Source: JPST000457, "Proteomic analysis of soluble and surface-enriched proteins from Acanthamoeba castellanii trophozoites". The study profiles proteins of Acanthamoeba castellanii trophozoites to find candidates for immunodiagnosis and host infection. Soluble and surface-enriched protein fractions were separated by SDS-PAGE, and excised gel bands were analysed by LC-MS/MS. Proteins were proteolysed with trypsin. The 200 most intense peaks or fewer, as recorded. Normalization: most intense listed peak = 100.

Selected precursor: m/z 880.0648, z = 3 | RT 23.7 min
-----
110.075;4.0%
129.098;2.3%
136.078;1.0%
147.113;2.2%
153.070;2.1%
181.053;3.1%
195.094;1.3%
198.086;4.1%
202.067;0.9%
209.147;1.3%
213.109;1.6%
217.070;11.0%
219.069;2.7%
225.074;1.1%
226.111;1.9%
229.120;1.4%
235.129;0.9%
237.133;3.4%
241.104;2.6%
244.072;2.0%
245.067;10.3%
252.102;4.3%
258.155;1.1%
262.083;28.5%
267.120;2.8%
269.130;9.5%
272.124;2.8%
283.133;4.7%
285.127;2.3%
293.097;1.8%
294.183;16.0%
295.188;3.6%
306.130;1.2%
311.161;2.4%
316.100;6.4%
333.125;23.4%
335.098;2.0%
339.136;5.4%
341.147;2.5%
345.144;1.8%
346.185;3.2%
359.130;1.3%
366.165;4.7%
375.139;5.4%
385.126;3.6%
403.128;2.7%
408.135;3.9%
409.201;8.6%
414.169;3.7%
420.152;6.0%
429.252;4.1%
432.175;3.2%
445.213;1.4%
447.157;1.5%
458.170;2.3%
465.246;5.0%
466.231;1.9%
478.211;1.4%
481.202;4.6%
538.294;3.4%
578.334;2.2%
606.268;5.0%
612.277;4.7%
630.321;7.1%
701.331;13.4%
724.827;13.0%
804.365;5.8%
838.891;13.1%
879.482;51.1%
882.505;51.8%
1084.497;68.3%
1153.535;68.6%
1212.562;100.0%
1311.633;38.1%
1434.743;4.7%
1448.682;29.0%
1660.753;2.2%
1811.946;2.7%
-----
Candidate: no peptide assigned
Precursor neutral mass: 2637.173 Da